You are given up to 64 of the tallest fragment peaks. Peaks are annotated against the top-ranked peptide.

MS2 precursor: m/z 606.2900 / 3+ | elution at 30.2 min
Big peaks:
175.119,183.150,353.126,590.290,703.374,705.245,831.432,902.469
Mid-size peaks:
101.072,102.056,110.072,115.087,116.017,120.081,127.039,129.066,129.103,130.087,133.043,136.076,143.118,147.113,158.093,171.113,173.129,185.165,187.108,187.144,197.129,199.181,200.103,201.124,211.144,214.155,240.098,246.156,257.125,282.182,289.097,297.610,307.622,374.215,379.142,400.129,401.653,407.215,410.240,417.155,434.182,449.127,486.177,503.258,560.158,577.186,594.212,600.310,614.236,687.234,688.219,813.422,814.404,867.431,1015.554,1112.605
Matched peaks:
101.072: a_1+
102.056: imm(E)
133.043: imm(C(cam))
158.093: y_1-NH3+
173.129: int. IS-CO
175.119: y_1+
183.150: int. PL-CO
200.103: int. AQ
201.124: int. IS
211.144: int. PL
240.098: b_2-NH3+
246.156: y_2+
257.125: b_2+
282.182: int. PLA
289.097: int. QC[Carbamidomethyl]
374.215: y_3+
400.129: b_3-NH3+
407.215: y_7-H2O++
410.240: int. QPLA
417.155: b_3+
449.127: int. QC[Carbamidomethyl]C[Carbamidomethyl]
503.258: y_4+
560.158: b_4-NH3+
577.186: b_4+
590.290: y_5+
687.234: b_5-H2O+
688.219: b_5-NH3+
703.374: y_6+
705.245: b_5+
813.422: y_7-H2O+
814.404: y_7-NH3+
831.432: y_7+
902.469: y_8+
1015.554: y_9+
1112.605: y_10+
Possible sequences:
#1 QQC[Carbamidomethyl]C[Carbamidomethyl]QPLAQISEQAR	0.99
Modified residues: carbamidomethylation on C3 and carbamidomethylation on C4
Chemical formula: C72H121N25O26S2
Theoretical neutral mass: 1815.8356 Da
Bond coverage: 13 of 14
Neutral mass: 1815.848 Da
Residues the ladder does not order: none

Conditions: Sample conditions: material: painting ground layer (canvas). enzyme=trypsin. Instrument: Q Exactive HF (fragmentation by HCD).